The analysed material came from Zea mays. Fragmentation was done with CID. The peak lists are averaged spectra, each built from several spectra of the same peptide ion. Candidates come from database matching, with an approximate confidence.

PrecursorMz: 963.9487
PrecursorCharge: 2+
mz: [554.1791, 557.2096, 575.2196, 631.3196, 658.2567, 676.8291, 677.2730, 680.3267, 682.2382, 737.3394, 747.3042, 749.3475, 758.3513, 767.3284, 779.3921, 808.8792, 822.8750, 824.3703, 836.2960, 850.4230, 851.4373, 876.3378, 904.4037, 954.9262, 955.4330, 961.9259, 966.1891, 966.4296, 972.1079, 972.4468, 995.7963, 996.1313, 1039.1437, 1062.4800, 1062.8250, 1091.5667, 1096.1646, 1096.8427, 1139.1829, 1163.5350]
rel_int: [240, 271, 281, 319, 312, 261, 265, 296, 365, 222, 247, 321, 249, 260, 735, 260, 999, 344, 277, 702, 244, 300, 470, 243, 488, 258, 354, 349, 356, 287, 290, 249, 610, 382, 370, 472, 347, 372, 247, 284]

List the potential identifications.
ATEQHLVALQC(+57.02)TYEYT
Conf.: 0.99

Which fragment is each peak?
554.1791 -> C(+57.02)TYE internal; 557.2096 -> y4-H2O; 575.2196 -> y4; 658.2567 -> y5-H2O; 676.8291 -> b12 2+; 680.3267 -> b6; 749.3475 -> y12 2+; 758.3513 -> b13 2+; 779.3921 -> b7; 822.8750 -> b14 2+; 836.2960 -> y6; 850.4230 -> b8; 851.4373 -> b8 M+1; 904.4037 -> b15 2+; 954.9262 -> precursor-H2O 2+; 955.4330 -> precursor-NH3 2+; 1091.5667 -> b10